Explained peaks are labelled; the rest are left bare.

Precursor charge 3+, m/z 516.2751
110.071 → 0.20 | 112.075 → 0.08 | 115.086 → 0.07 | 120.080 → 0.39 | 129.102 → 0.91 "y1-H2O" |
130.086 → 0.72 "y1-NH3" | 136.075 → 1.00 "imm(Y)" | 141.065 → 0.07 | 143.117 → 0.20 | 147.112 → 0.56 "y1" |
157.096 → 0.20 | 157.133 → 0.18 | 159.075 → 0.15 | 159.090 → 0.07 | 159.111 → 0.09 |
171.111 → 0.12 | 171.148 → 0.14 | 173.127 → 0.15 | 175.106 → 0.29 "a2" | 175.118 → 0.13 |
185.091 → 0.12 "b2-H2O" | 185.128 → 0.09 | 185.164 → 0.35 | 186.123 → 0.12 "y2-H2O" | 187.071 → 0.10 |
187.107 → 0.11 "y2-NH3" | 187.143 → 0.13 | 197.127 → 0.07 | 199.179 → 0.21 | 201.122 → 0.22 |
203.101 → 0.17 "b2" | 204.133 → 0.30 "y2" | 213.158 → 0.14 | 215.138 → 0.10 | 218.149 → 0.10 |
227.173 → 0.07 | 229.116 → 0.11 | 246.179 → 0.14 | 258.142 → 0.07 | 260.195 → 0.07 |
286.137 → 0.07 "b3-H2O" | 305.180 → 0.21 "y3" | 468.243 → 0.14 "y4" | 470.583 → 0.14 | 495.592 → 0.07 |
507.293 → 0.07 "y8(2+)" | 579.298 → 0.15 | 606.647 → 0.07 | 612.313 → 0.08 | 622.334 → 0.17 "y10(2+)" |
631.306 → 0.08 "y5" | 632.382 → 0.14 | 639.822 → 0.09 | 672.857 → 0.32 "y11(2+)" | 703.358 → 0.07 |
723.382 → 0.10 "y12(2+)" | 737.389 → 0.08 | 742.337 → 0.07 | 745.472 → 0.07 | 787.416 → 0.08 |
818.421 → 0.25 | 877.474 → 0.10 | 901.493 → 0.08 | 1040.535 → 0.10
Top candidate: TTTTERILYYTGK [firm]
Matched intensity: 48%
Cleavages seen: 9 of 12
Observed mass: 1545.803 Da
Order taken from the database: T4-E5, R6-L8

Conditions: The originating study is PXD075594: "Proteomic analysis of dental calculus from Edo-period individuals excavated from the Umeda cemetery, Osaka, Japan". The sample: organism: Homo sapiens; material: dental calculus (archaeological). The protease here was trypsin. Precursors were fragmented using HCD; instrument: Q Exactive Plus.